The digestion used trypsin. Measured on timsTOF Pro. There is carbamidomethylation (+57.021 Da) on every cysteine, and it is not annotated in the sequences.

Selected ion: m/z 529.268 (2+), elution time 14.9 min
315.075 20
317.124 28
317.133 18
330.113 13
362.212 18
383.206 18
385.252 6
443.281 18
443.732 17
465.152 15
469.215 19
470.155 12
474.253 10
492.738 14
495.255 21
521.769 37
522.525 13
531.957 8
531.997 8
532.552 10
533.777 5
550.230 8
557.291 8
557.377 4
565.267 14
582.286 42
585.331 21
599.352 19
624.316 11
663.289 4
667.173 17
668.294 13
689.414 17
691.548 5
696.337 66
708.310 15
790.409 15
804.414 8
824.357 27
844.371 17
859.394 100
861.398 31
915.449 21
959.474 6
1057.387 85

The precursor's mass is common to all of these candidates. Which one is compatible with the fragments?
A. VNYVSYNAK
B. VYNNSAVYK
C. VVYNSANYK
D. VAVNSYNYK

It is C, VVYNSANYK.

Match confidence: 0.99
Fragment ions: y4+ (495.26), y5+ (582.29), y6+ (696.34), y7+ (859.39), b3+ (362.21), y5-NH3+ (565.27)